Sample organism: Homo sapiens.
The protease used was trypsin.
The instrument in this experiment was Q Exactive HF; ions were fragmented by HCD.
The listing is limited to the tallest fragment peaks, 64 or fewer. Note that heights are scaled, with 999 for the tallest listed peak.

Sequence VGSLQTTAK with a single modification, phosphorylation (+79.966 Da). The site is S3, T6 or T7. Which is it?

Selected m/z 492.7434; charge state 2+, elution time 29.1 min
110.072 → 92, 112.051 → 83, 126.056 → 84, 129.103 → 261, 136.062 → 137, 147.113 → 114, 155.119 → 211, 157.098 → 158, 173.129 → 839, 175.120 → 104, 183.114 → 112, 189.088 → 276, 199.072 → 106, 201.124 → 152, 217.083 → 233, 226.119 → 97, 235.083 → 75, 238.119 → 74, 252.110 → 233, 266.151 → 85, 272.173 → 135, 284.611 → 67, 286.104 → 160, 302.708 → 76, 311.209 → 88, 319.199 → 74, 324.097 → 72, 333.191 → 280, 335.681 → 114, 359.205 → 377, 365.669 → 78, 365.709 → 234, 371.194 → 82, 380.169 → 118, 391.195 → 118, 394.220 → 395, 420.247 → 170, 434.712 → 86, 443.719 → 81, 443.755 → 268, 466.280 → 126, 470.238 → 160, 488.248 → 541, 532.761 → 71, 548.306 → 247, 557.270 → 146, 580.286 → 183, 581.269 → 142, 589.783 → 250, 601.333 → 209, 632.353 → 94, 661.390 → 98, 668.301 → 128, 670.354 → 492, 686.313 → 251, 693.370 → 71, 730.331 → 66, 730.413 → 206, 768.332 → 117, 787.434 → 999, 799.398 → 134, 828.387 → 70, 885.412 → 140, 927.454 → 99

The peptide is VGS[+79.9663]LQTTAK, with the modification on S3. Compatible with y4 at 420.247, y5 at 548.306 and y6 at 661.390: S3. Not compatible: T6. It is S3, and not T7, that fits y4 at 420.247, y5 at 548.306 and y6 at 661.390.

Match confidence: secure
Explained peaks: 129.10 [a2], 147.11 [y1], 157.10 [b2], 201.12 [y2-NH3], 226.12 [b3-H3PO4], 319.20 [y3], 324.10 [b3], 365.71 [y7-H3PO4^2], 394.22 [y8-H3PO4^2], 420.25 [y4], 443.76 [precursor-H3PO4^2], 548.31 [y5], 661.39 [y6], 730.41 [y7-H3PO4], 787.43 [y8-H3PO4], 828.39 [y7], 885.41 [y8]